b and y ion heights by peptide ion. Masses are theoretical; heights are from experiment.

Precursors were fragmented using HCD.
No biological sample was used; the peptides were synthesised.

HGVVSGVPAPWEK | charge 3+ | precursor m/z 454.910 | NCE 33
* 147.113 / 16 y(1)
* 195.088 / 20 b(2)
* 276.155 / 16 y(2)
* 280.147 / 9 y(4)^2
* 294.156 / 21 b(3)
* 364.192 / 34 y(6)^2
* 393.224 / 13 b(4)
* 462.235 / 23 y(3)
* 480.257 / 4 b(5)
* 537.278 / 86 b(6)
* 559.287 / 100 y(4)
* 630.325 / 20 y(5)
* 636.346 / 18 b(7)
* 727.377 / 51 y(6)

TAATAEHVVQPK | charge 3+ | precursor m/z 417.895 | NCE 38
* 147.113 / 32 y(1)
* 173.092 / 60 b(2)
* 244.129 / 7 b(3)
* 244.166 / 100 y(2)
* 354.214 / 34 y(6)^2
* 372.224 / 11 y(3)
* 418.735 / 6 y(7)^2
* 454.253 / 9 y(8)^2
* 471.293 / 18 y(4)
* 504.777 / 8 y(9)^2
* 540.296 / 6 y(10)^2
* 570.361 / 19 y(5)
* 707.420 / 13 y(6)
* 836.462 / 7 y(7)
* 907.500 / 5 y(8)

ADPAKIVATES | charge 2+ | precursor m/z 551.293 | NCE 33
* 106.050 / 55 y(1)
* 187.071 / 65 b(2)
* 235.092 / 29 y(2)
* 284.124 / 23 b(3)
* 336.140 / 17 y(3)
* 348.208 / 2 b(7)^2
* 355.161 / 11 b(4)
* 383.727 / 9 b(8)^2
* 407.177 / 10 y(4)
* 434.250 / 1 b(9)^2
* 458.261 / 100 y(9)^2
* 483.256 / 7 b(5)
* 506.246 / 4 y(5)
* 596.340 / 19 b(6)
* 619.330 / 2 y(6)
* 695.409 / 22 b(7)
* 747.425 / 9 y(7)
* 766.446 / 15 b(8)
* 818.462 / 9 y(8)
* 867.493 / 12 b(9)
* 915.515 / 24 y(9)
* 996.536 / 2 b(10)
* 1030.542 / 1 y(10)

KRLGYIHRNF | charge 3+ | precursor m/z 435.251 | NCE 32
* 166.086 / 5 y(1)
* 228.158 / 1 b(4)^2
* 280.129 / 1 y(2)
* 285.203 / 4 b(2)
* 287.148 / 33 y(4)^2
* 309.690 / 8 b(5)^2
* 366.232 / 4 b(6)^2
* 398.287 / 1 b(3)
* 425.222 / 1 y(6)^2
* 434.761 / 5 b(7)^2
* 436.230 / 25 y(3)
* 453.733 / 1 y(7)^2
* 455.309 / 6 b(4)
* 510.275 / 1 y(8)^2
* 512.812 / 4 b(8)^2
* 569.833 / 6 b(9)^2
* 573.289 / 100 y(4)
* 588.325 / 5 y(9)^2
* 618.372 / 40 b(5)
* 686.373 / 14 y(5)
* 731.456 / 8 b(6)
* 849.437 / 1 y(6)
* 868.515 / 1 b(7)
* 906.458 / 1 y(7)

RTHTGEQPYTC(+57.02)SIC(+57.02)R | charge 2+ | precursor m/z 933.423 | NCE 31
* 175.119 / 96 y(1)
* 448.234 / 20 y(3)
* 535.266 / 19 y(4)
* 682.327 / 88 b(6)
* 709.810 / 22 b(12)^2
* 804.848 / 27 y(13)^2
* 810.385 / 100 b(7)
* 846.367 / 36 b(14)^2
* 855.372 / 39 y(14)^2
* 1056.460 / 58 y(8)
* 1070.501 / 18 b(9)
* 1184.519 / 79 y(9)
* 1331.580 / 22 b(11)
* 1370.583 / 25 y(11)
* 1471.630 / 20 y(12)
* 1531.696 / 22 b(13)
* 1608.689 / 40 y(13)
* 1709.737 / 45 y(14)

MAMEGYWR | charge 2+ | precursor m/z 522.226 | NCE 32
* 175.119 / 10 y(1)
* 203.085 / 62 b(2)
* 334.125 / 8 b(3)
* 361.198 / 7 y(2)
* 421.187 / 7 y(6)^2
* 456.705 / 1 y(7)^2
* 463.168 / 2 b(4)
* 524.262 / 6 y(3)
* 581.283 / 75 y(4)
* 710.326 / 71 y(5)
* 841.366 / 100 y(6)
* 912.403 / 64 y(7)

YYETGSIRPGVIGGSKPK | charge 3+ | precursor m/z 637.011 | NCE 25
* 147.113 / 1 y(1)
* 244.166 / 3 y(2)
* 287.171 / 1 y(6)^2
* 327.134 / 30 b(2)
* 343.713 / 2 y(7)^2
* 456.177 / 11 b(3)
* 470.285 / 1 y(10)^2
* 485.735 / 1 b(8)^2
* 516.314 / 1 y(5)
* 548.335 / 4 y(11)^2
* 557.224 / 5 b(4)
* 573.336 / 4 y(6)
* 604.877 / 5 y(12)^2
* 612.306 / 1 b(11)^2
* 614.246 / 1 b(5)
* 648.393 / 7 y(13)^2
* 668.848 / 1 b(12)^2
* 676.904 / 29 y(14)^2
* 686.420 / 2 y(7)
* 697.359 / 1 b(13)^2
* 701.278 / 1 b(6)
* 727.428 / 53 y(15)^2
* 791.949 / 100 y(16)^2
* 873.481 / 14 y(17)^2
* 939.562 / 2 y(10)
* 970.463 / 1 b(8)
* 1223.605 / 1 b(11)

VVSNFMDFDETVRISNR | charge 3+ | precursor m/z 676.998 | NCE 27
* 175.119 / 3 y(1)
* 199.144 / 17 b(2)
* 286.176 / 3 b(3)
* 376.194 / 1 y(3)
* 423.251 / 1 y(7)^2
* 487.773 / 4 y(8)^2
* 545.286 / 2 y(9)^2
* 547.287 / 2 b(5)
* 618.820 / 10 y(10)^2
* 676.334 / 18 y(11)^2
* 741.854 / 28 y(12)^2
* 815.388 / 17 y(13)^2
* 827.401 / 3 b(14)^2
* 872.410 / 14 y(14)^2
* 915.926 / 100 y(15)^2
* 965.460 / 7 y(16)^2

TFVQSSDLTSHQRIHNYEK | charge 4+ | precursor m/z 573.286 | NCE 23
* 147.113 / 2 y(1)
* 249.123 / 36 b(2)
* 348.192 / 7 b(3)
* 476.250 / 2 b(4)
* 480.257 / 1 y(7)^2
* 509.267 / 4 y(12)^3
* 544.286 / 1 y(8)^2
* 553.262 / 4 y(4)
* 576.620 / 6 y(14)^3
* 605.631 / 24 y(15)^3
* 648.317 / 35 y(16)^3
* 650.314 / 1 b(6)
* 656.331 / 2 y(10)^2
* 681.340 / 100 y(17)^3
* 706.855 / 4 y(11)^2
* 715.343 / 2 b(18)^3
* 730.363 / 6 y(18)^3
* 763.397 / 3 y(12)^2
* 820.911 / 2 y(13)^2
* 864.427 / 3 y(14)^2
* 907.943 / 23 y(15)^2

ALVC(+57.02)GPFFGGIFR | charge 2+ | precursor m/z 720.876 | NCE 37
* 175.119 / 13 y(1)
* 185.128 / 70 b(2)
* 284.197 / 12 b(3)
* 322.187 / 7 y(2)
* 435.271 / 2 y(3)
* 470.756 / 8 y(8)^2
* 492.293 / 6 y(4)
* 549.314 / 39 y(5)
* 696.383 / 35 y(6)
* 843.451 / 18 y(7)
* 940.504 / 58 y(8)
* 997.525 / 100 y(9)
* 1157.556 / 83 y(10)
* 1256.625 / 17 y(11)

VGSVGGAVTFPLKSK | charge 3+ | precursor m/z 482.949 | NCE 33
* 147.113 / 6 y(1)
* 157.097 / 29 b(2)
* 234.145 / 16 y(2)
* 244.129 / 16 b(3)
* 286.692 / 20 y(5)^2
* 343.198 / 2 b(4)
* 360.226 / 4 y(6)^2
* 362.240 / 17 y(3)
* 400.219 / 1 b(5)
* 410.750 / 2 y(7)^2
* 457.241 / 1 b(6)
* 460.284 / 7 y(8)^2
* 475.324 / 7 y(4)
* 495.803 / 4 y(9)^2
* 524.313 / 5 y(10)^2
* 528.278 / 8 b(7)
* 552.824 / 30 y(11)^2
* 572.377 / 100 y(5)
* 602.358 / 9 y(12)^2
* 607.351 / 1 b(13)^2
* 627.346 / 2 b(8)
* 645.874 / 5 y(13)^2
* 674.385 / 18 y(14)^2
* 719.445 / 29 y(6)
* 728.394 / 1 b(9)
* 820.493 / 51 y(7)
* 919.561 / 20 y(8)
* 990.598 / 5 y(9)
* 1047.620 / 8 y(10)
* 1104.641 / 26 y(11)

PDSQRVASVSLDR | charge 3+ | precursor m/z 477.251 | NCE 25
* 175.119 / 11 y(1)
* 213.087 / 17 b(2)
* 245.635 / 2 y(4)^2
* 290.146 / 2 y(2)
* 292.643 / 5 b(5)^2
* 295.169 / 2 y(5)^2
* 300.119 / 1 b(3)
* 338.685 / 1 y(6)^2
* 342.177 / 9 b(6)^2
* 377.696 / 18 b(7)^2
* 403.230 / 5 y(3)
* 421.212 / 14 b(8)^2
* 470.746 / 7 b(9)^2
* 490.262 / 32 y(4)
* 501.788 / 3 y(9)^2
* 514.262 / 3 b(10)^2
* 565.817 / 5 y(10)^2
* 584.279 / 1 b(5)
* 589.330 / 7 y(5)
* 609.333 / 75 y(11)^2
* 628.318 / 5 b(12)^2
* 666.847 / 100 y(12)^2
* 676.362 / 15 y(6)
* 747.400 / 4 y(7)
* 754.384 / 2 b(7)
* 841.416 / 3 b(8)
* 940.485 / 1 b(9)

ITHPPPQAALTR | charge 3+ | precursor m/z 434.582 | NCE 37
* 175.119 / 38 y(1)
* 195.129 / 1 y(3)^2
* 215.139 / 10 b(2)
* 225.129 / 2 b(4)^2
* 273.655 / 7 b(5)^2
* 276.167 / 25 y(2)
* 322.182 / 3 b(6)^2
* 352.198 / 19 b(3)
* 378.722 / 6 y(7)^2
* 386.211 / 3 b(7)^2
* 389.251 / 42 y(3)
* 427.248 / 11 y(8)^2
* 449.251 / 15 b(4)
* 460.288 / 62 y(4)
* 475.775 / 3 y(9)^2
* 531.325 / 100 y(5)
* 546.303 / 34 b(5)
* 564.314 / 1 b(11)^2
* 643.356 / 15 b(6)
* 659.383 / 16 y(6)
* 756.436 / 11 y(7)
* 771.415 / 5 b(7)
* 842.452 / 1 b(8)
* 853.489 / 4 y(8)
* 950.542 / 5 y(9)

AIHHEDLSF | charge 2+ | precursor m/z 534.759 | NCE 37
* 166.086 / 100 y(1)
* 185.128 / 5 b(2)
* 253.118 / 49 y(2)
* 294.648 / 3 b(5)^2
* 322.187 / 39 b(3)
* 352.162 / 58 b(6)^2
* 408.704 / 3 b(7)^2
* 452.220 / 2 b(8)^2
* 459.246 / 16 b(4)
* 588.289 / 13 b(5)
* 703.316 / 65 b(6)
* 747.331 / 1 y(6)
* 816.400 / 10 b(7)
* 884.390 / 1 y(7)
* 903.432 / 2 b(8)